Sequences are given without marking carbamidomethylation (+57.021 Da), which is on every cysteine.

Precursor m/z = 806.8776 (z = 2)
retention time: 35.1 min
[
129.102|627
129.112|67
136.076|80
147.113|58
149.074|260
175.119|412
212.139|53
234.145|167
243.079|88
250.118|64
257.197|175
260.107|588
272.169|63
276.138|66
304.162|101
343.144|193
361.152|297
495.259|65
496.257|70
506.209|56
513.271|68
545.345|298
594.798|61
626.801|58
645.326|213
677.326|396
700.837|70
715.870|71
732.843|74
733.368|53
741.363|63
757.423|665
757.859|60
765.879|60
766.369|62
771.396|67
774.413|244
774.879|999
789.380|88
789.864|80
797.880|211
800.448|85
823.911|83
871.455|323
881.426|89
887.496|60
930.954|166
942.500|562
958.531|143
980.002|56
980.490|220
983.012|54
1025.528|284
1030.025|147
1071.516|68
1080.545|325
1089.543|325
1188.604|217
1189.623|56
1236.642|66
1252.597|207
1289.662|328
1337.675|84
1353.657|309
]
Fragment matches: 175.119 y1 +R, 304.162 y2 +E, 545.345 y4 +KI, 757.423 y6 +PD, 871.455 y7 +N, 942.500 y8 +A, 1089.543 y9 +M(ox), 1252.597 y10 +Y, 626.801 y10++, 1353.657 y11 +T, 677.326 y11++, 741.363 y12++ +Q, 260.107 b2 +MQ, 361.152 b3 +T, 1071.516 y9-H2O, 1188.604 y10-CH4SO, 645.326 y11-CH4SO++, 732.843 y12-NH3++, 243.079 b2-NH3, 343.144 b3-H2O, 506.209 b4-H2O, 774.879 p-CH4SO++, 797.880 p-H2O++, 129.112 imm(R), 136.076 imm(Y)
Matches:
1. MQTYM(ox)ANPDKIER | 0.99
Modifications: oxidation on M5
Monoisotopic mass: 1611.7385 Da
Precursor mass error: +1.3 ppm
Backbone bonds with an ion: 10 of 12
Measured neutral mass: 1611.741 Da
Order not shown by the fragments: P8-D9, K10-I11

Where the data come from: The digesting enzyme was trypsin.